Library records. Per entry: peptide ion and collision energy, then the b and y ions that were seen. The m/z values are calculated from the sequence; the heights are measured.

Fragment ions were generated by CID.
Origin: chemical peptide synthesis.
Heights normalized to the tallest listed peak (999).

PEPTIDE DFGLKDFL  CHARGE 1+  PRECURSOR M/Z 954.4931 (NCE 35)
320.124	230	b3+
433.208	160	b4+
522.292	260	y4+
561.303	240	b5+
635.376	80	y5+
676.330	519	b6+
692.398	230	y6+
823.398	999	b7+
839.466	649	y7+

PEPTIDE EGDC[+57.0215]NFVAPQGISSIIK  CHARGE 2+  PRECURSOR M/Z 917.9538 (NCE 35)
373.281	10	y3+
460.313	20	y4+
547.345	110	y5+
576.172	20	b5+
630.372	10	y12++
660.429	20	y6+
687.393	10	y13++
717.451	100	y7+
723.240	50	b6+
767.408	40	y14++
822.309	170	b7+
845.509	40	y8+
853.433	30	y16++
893.346	200	b8+
942.562	999	y9+
1013.599	829	y10+
1112.667	220	y11+
1118.457	30	b10+
1259.736	60	y12+
1288.563	60	b12+
1373.779	20	y13+
1375.595	20	b13+
1462.627	20	b14+
1533.809	40	y14+
1575.711	110	b15+
1688.795	20	b16+

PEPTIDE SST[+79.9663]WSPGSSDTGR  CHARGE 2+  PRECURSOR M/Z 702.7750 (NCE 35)
333.188	40	y3+
356.085	60	b3+
388.680	20	y8++
432.196	10	y9++
448.215	30	y4+
525.236	20	y10++
535.247	60	y5+
542.165	30	b4+
622.279	40	y6+
629.197	220	b5+
659.259	30	y12++
679.301	70	y7+
776.353	999	y8+
863.385	470	y9+
870.303	10	b8+
957.335	10	b9+
1049.465	80	y10+

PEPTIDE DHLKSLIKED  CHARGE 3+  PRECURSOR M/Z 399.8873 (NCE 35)
134.045	60	y1+
183.592	75	b3++
247.640	60	b4++
253.093	522	b2+
263.087	15	y2+
291.156	60	b5++
309.179	89	y5++
347.698	239	b6++
352.695	89	y6++
366.177	373	b3+
391.182	268	y3+
416.742	89	y7++
468.287	30	b8++
473.284	656	y8++
494.272	492	b4+
504.266	999	y4+
532.809	164	b9++
541.814	60	y9++
581.304	30	b5+
617.350	179	y5+
704.383	164	y6+
807.472	30	b7+

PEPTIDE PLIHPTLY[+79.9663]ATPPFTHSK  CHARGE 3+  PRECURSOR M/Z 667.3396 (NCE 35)
211.144	30	b2+
234.145	20	y2+
236.629	10	y4++
310.164	30	y5++
324.228	40	b3+
330.197	20	b6++
358.690	90	y6++
371.204	10	y3+
386.739	30	b7++
407.216	999	y7++
457.740	60	y8++
461.287	180	b4+
472.251	50	y4+
493.259	20	y9++
508.254	380	b8++
543.773	490	b9++
558.340	70	b5+
594.297	569	b10++
614.774	90	y10++
619.320	260	y5+
642.823	170	b11++
659.388	200	b6+
691.349	40	b12++
716.373	390	y6+
721.839	120	y12++
764.884	50	b13++
770.366	130	y13++
772.472	70	b7+
813.425	879	y7+
815.407	90	b14++
838.895	100	y14++
883.937	30	b15++
895.437	100	y15++
914.473	100	y8+
927.453	80	b16++
985.510	30	y9+
1015.501	50	b8+
1086.538	130	b9+
1187.586	240	b10+
1442.672	10	y12+